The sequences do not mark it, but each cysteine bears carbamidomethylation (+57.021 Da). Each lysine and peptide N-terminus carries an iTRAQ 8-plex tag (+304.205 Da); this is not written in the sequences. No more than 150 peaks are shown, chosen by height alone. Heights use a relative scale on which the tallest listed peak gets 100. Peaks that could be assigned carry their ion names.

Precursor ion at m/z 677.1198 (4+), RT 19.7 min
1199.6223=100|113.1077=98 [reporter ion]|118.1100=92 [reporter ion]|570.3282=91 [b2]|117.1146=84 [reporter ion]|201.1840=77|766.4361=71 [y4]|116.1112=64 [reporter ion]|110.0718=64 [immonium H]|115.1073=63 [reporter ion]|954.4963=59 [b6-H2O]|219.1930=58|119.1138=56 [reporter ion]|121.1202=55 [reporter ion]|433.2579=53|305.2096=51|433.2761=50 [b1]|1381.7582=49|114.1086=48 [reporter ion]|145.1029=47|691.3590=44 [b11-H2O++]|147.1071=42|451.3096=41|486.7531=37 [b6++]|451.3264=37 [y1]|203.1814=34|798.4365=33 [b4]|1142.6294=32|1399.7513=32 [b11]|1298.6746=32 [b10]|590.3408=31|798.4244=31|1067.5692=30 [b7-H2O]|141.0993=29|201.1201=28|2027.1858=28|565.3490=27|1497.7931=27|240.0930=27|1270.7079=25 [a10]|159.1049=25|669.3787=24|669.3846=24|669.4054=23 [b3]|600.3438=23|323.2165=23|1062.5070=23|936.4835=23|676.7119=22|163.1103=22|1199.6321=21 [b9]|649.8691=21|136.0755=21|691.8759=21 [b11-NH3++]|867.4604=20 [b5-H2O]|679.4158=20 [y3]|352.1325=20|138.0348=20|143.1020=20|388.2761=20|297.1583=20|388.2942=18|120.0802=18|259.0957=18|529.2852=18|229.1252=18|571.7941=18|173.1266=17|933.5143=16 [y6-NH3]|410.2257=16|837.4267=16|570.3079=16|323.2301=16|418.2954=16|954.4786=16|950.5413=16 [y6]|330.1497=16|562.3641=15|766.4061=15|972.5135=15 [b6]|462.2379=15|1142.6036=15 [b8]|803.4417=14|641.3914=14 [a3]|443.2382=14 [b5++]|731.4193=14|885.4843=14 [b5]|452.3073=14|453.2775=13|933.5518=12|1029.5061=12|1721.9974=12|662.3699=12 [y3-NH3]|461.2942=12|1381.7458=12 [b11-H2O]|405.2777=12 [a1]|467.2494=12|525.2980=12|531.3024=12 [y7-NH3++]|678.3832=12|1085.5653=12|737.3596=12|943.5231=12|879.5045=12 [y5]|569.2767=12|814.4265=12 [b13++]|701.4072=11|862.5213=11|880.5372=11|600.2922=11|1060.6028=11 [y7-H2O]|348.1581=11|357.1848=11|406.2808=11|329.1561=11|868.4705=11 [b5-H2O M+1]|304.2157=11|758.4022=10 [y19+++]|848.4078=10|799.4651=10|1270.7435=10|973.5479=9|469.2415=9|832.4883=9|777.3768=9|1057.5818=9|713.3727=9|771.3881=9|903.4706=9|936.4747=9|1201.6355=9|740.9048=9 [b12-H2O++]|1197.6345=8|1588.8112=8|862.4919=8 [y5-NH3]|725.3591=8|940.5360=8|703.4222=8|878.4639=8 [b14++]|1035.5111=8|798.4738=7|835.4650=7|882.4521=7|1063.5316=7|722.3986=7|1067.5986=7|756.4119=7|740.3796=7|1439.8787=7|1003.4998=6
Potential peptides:
1. QHVESSLGGVTVEQAISNNK (high)
Modified residues: only the fixed ones
Theoretical neutral mass: 2704.4605 Da
Share of listed intensity explained: 43%
Cleavages seen: 16 of 19
Protein: Lipoxygenase (Ahy_A09g045482, A0A445BMH6)
Observed mass: 2704.450 Da
Residues the ladder does not order: L7-G8, V12-E13

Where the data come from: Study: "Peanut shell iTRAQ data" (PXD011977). The sample derives from Arachis hypogaea. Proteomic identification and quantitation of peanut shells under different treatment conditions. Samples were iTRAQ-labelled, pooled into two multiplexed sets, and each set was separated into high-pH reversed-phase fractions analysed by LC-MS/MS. Recorded for this sample: run type: fraction series; material: shell; extract: high-pH reversed-phase peptide fraction; itraq channels: mixed treatment conditions. Proteins were digested with trypsin. For these measurements the instrument was TripleTOF 5600.